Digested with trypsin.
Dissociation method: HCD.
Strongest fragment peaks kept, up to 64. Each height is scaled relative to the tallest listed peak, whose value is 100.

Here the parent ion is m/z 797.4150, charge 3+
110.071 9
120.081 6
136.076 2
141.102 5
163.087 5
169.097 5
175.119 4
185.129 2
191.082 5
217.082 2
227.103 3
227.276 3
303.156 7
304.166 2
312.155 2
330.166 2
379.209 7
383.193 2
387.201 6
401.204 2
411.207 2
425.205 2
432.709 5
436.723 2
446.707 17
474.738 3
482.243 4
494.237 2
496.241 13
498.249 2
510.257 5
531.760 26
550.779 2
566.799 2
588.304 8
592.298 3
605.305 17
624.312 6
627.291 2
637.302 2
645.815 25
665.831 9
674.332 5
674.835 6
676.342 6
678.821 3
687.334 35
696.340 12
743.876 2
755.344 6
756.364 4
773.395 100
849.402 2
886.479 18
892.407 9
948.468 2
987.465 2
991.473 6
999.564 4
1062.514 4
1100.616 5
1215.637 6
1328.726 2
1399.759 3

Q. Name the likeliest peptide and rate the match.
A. (carb)-FIGHEQHVALDTLLPAPEFGR
Assignment confidence: good, 90%

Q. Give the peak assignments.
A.
773.395	y_7
687.334	b_12-H2O++
531.760	b_9++
645.815	b_11++
886.479	y_8
605.305	y_5
446.707	b_7++
496.241	b_8++
696.340	b_12++
110.071	immonium H
892.407	b_7
588.304	b_10++
303.156	y_5++
379.209	y_3
120.081	immonium F
676.342	y_6
755.344	b_6
1215.637	y_11
991.473	b_8
387.201	y_7++
191.082	b_1
141.102	internal PA-CO
1100.616	y_10
169.097	internal PA
163.087	a_1
999.564	y_9
756.364	y_7-NH3
1062.514	b_9
175.119	y_1
1399.759	y_13
227.103	internal PE
330.166	internal LDT
1328.726	y_12
401.204	internal ALDT
627.291	b_5
312.155	internal LDT-H2O
217.082	internal DT
304.166	b_2
637.302	b_11-NH3++
498.249	b_4
743.876	b_13-H2O++
494.237	internal EQHV
185.129	internal AL